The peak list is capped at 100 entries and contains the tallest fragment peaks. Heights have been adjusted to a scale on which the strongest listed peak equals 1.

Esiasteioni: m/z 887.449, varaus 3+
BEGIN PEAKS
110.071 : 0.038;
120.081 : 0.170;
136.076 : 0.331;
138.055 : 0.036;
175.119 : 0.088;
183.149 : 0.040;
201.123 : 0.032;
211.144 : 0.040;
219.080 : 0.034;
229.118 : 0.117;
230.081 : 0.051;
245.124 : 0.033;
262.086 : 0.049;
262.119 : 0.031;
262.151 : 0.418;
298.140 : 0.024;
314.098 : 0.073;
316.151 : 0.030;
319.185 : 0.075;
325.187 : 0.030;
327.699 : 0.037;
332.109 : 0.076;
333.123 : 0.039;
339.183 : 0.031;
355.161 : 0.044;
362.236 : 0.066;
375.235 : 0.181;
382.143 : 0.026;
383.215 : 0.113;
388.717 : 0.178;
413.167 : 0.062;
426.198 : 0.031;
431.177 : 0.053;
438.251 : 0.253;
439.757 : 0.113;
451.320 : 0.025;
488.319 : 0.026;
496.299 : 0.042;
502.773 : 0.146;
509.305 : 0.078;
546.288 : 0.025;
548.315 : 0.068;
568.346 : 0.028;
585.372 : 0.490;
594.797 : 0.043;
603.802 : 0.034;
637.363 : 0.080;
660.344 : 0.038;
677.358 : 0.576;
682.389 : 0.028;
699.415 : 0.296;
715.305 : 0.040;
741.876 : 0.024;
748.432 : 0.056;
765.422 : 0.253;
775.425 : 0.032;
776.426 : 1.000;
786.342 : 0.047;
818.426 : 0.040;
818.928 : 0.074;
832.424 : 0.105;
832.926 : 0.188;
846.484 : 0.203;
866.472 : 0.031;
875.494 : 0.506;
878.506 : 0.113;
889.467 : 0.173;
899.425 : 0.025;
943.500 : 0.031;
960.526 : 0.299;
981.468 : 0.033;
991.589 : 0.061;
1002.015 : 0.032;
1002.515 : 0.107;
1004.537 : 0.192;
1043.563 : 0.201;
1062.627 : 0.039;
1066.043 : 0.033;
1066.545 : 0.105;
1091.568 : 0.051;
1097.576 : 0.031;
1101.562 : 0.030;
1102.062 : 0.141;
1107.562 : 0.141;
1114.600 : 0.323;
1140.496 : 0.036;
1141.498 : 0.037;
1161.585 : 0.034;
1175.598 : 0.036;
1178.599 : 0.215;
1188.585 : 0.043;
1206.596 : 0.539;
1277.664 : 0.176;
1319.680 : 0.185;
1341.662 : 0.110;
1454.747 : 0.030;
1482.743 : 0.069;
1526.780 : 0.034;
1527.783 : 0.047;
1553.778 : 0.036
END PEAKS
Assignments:
y1	175.119
y2	262.151
y3	375.235
y4	488.319
y5	585.372
y6	699.415
y7	846.484
y8	960.526
y9	1107.562
y10	1178.599
y11	1341.662
y12	1454.747
b1	362.236
b2	548.315
b3	677.358
b4	776.426
b5	875.494
b6	1004.537
b7	1091.568
b8	1206.596
b9	1319.680
b10	1482.743
b11	1553.778
y2-17	245.124
y5-17	568.346
y6-17	682.389
y8-17	943.500
y9-64	1043.563
y10-64	1114.600
y11-64	1277.664
b8-18	1188.585
a4	748.432
internal PI-28	183.149
internal IS	201.123
internal PI	211.144
internal AM(+15.99)	219.080
internal EV	229.118
internal M(+15.99)N	262.086
internal NF	262.119
internal VES-18	298.140
internal ESD-18	314.098
internal VES	316.151
internal NPI	325.187
internal ESD	332.109
internal AM(+15.99)N	333.123
internal YAM(+15.99)	382.143
internal VESD	431.177
immonium F	120.081
immonium Y	136.076
Sequence: (+304.21)-GWEVVESDLYAM(+15.99)NFNPIISR (very high, 99%)
Formula: C114[13C]7H183N27[15N]2O36S | Theoretical neutral mass: 2659.3277 Da | Cleavages seen: 19 of 19 | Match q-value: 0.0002 | Protein: NAD(P)H dehydrogenase [quinone] 1 (NQO1, P15559) | Position in protein: 34-53 | Precursor neutral mass: 2659.325 Da | Residues the ladder does not order: none

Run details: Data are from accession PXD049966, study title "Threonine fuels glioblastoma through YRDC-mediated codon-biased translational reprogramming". This one is from Homo sapiens. Sample conditions: strain: GSC456; material: glioblastoma stem cells; health: glioblastoma; fraction: 04. Protease used: trypsin. Acquisition: HCD on Orbitrap Fusion Lumos.